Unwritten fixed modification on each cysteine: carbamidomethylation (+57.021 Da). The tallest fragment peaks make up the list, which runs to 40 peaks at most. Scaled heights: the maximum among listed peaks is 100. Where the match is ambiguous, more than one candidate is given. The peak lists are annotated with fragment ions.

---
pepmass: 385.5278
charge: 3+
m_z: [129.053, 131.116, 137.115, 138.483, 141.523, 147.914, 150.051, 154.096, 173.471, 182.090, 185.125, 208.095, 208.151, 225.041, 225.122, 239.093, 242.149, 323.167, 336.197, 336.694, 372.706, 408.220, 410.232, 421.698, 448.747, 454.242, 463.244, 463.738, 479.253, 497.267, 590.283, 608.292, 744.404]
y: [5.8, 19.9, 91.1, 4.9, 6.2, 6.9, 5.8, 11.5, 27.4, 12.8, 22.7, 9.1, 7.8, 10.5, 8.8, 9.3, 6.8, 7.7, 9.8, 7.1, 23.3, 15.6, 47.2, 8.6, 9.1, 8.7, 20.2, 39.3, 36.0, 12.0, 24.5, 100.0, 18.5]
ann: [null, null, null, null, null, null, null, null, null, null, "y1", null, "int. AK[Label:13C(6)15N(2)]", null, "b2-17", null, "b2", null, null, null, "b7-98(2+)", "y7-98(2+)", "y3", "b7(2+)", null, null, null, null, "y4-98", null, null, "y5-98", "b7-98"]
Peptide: LQAK[Label:13C(6)15N(2)]ES[Phospho]PQR[Label:13C(6)15N(4)]
Assignment confidence: confident
Could also be: n/a
Modified residues: a heavy SILAC label on K4, phosphorylation on S6 and a heavy SILAC label on R9
Formula: C32[13C]12H78N9[15N]6O18P
Theoretical neutral mass: 1153.5612 Da
Intensity explained: 45%
Cleavages seen: 4 of 8
From protein: WD repeat-containing protein 43 (WDR43, Q15061)
Location: 72-80
Organism: Homo sapiens
Precursor neutral mass: 1153.562 Da

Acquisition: Sample from Homo sapiens. MS instrument: Orbitrap Fusion.